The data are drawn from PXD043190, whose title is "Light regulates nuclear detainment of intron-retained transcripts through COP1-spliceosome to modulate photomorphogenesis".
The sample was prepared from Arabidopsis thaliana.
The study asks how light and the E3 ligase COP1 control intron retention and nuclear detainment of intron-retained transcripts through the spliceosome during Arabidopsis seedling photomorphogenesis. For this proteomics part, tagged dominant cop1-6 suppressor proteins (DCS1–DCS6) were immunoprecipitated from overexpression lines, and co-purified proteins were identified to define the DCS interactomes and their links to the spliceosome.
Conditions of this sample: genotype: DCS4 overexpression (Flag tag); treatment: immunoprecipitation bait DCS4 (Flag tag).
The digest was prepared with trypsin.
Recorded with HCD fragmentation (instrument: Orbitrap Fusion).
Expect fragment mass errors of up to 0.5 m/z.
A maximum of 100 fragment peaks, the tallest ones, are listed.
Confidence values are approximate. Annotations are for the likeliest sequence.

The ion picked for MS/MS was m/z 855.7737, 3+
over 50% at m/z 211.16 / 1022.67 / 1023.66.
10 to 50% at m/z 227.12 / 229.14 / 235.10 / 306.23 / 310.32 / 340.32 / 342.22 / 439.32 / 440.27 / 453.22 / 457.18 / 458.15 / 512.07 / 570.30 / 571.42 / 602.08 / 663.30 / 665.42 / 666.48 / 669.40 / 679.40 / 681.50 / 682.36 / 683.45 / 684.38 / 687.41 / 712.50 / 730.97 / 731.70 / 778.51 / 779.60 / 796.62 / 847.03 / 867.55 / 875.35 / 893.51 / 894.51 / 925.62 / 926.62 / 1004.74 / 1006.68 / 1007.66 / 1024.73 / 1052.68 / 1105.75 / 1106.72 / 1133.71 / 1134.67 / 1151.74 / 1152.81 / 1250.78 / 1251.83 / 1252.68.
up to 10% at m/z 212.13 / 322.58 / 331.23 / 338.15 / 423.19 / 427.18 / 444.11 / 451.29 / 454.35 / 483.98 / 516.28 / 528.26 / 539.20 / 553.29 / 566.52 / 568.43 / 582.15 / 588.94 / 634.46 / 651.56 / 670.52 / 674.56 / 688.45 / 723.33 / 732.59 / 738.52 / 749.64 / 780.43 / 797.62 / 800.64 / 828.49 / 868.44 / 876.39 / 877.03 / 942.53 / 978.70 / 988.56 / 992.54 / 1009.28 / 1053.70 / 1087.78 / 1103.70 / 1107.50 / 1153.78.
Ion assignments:
- 342.22: y3
- 457.18: y4
- 570.30: y5
- 683.45: y6
- 796.62: y7
- 925.62: y8
- 1022.67: y9
- 512.07: y9(2+)
- 1151.74: y10
- 1250.78: y11
- 730.97: y13(2+)
- 306.23: b3
- 634.46: b6
- 893.51: b9
- 1006.68: b10
- 1105.75: b11
- 602.08: b12(2+)
- 439.32: y4-18
- 665.42: y6-18
- 778.51: y7-18
- 1133.71: y10-18
- 988.56: b10-18
- 1087.78: b11-18
- 978.70: a10
- 440.27: y4-18 M+1
- 458.15: y4 M+1
- 571.42: y5 M+1
- 684.38: y6 M+1
- 797.62: y7 M+1
- 894.51: b9 M+1
- 1007.66: b10 M+1
- 1023.66: y9 M+1
- 1106.72: b11 M+1
- 1134.67: y10-18 M+1
- 1152.81: y10 M+1
- 1251.83: y11 M+1
Match: YAAISQDSGLVPIVEPEILLDGEH
ID confidence: almost certain, 99%
Alternatives: none in contention
PTMs: none
Calculated monoisotopic mass: 2564.3010 Da
Error: -0.7 ppm
Explained intensity: 53%
Cleavages seen: 15 of 23
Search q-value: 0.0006
Observed mass: 2564.299 Da
Specificity: one end was not made by the enzyme